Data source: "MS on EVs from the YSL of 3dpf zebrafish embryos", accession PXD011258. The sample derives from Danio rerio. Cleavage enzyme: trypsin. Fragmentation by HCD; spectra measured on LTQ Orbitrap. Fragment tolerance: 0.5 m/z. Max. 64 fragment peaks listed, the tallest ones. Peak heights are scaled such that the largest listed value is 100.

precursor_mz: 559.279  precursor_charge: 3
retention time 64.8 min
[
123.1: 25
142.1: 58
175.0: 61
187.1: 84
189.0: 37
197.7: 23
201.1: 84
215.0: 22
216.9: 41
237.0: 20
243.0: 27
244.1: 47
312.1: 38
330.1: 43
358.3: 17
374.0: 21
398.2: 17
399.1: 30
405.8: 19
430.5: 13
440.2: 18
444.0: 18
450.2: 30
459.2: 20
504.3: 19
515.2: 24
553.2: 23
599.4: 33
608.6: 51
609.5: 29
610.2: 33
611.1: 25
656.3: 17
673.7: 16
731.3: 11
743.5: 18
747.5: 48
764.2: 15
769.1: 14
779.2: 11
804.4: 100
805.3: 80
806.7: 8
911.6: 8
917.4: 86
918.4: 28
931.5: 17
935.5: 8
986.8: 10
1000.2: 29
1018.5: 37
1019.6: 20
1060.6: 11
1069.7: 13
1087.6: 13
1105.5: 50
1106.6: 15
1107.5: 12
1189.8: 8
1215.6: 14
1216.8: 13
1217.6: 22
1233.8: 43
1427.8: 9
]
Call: ITDIQSTLGHC[Carbamidomethyl]FQR
Est. probability: 99%
Other possibilities: none
Calculated mass: 1674.8148 Da
Matched intensity: 40%
Cleavages seen: 10 of 13
Protein: Integrin alpha-4 isoform X1 (itga4, A0AC58GHP5)
Protein positions: 830-843
Organism: Danio rerio
Stretches of unproven order: I1-T2, I4-Q5, F12-Q13
Identified fragments: 175.0 [y1]; 187.1 [a2]; 215.0 [b2]; 312.1 [b3-H2O]; 330.1 [b3]; 450.2 [y3]; 459.2 [y7(2+)]; 610.2 [y4]; 673.7 [y11(2+)]; 731.3 [y12(2+)]; 747.5 [y5]; 804.4 [y6]; 911.6 [b9-H2O]; 917.4 [y7]; 918.4 [y7+i]; 1018.5 [y8]; 1019.6 [y8+i]; 1105.5 [y9]; 1106.6 [y9+i]